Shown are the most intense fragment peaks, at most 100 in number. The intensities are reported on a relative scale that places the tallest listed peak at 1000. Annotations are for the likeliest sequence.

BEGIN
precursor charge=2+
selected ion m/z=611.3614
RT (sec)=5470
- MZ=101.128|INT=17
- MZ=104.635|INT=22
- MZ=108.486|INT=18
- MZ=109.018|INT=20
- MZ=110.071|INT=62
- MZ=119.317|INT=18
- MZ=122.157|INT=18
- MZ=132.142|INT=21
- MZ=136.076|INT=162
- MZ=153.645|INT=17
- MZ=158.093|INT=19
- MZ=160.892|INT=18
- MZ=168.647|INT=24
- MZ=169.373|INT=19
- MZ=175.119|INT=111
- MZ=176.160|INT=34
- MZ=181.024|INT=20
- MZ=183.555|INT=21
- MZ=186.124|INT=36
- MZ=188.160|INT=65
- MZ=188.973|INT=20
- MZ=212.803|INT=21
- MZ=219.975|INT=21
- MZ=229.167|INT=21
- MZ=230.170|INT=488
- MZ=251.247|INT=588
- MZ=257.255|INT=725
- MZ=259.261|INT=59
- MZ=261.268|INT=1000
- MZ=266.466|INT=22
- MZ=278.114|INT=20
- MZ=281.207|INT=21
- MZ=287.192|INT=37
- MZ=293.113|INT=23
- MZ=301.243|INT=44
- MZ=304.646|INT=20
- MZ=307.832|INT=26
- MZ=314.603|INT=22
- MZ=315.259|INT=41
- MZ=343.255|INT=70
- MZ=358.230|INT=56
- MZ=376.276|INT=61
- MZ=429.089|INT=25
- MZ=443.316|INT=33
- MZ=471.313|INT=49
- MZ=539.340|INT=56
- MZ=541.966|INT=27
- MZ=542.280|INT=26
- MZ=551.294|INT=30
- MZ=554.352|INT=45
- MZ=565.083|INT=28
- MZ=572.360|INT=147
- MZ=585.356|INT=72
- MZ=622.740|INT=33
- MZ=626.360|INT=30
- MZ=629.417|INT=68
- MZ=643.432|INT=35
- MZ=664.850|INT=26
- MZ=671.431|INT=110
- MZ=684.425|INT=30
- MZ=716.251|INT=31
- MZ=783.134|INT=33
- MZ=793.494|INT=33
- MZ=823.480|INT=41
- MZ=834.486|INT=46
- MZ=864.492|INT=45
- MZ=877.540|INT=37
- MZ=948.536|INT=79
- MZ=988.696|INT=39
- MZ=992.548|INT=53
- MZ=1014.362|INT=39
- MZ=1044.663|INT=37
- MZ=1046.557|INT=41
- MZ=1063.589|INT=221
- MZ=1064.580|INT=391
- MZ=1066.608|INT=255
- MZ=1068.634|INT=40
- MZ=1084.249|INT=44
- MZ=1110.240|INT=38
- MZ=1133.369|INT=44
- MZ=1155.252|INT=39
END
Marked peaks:
175.12	y1 +R
551.29	y4 +YNV
864.49	y7 +ITV
287.19	b1 +(tmt)-G
358.23	b2 +A
471.31	b3 +I
572.36	b4 +T
671.43	b5 +V
834.49	b6 +Y
948.54	b7 +N
158.09	y1-17
554.35	b4-18
443.32	a3
643.43	a5
136.08	imm Y
230.17	cleaved tag
Proposed peptide: (tmt)-GAITVYNVR
Confidence: 90%
Other contenders: -
Theoretical neutral mass: 1220.7080 Da; Matched intensity: 22%; Cleavages seen: 8 of 8; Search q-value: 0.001; From protein: Band 7 domain-containing protein (MGAL_10B070312, A0A8B6CV33); Protein's organism: Mytilus galloprovincialis

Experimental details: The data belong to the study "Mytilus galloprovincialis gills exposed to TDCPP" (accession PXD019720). The sample under study is from Mytilus galloprovincialis. The sample: run type: fraction series; material: gills; mixed conditions: control, solvent control (acetone) and TDCPP 10 µg/L at 7 and 28 days; extract: high pH reversed-phase peptide fraction; fraction: fraction 6. Cleavage enzyme: trypsin. These spectra were measured on LTQ Orbitrap Elite.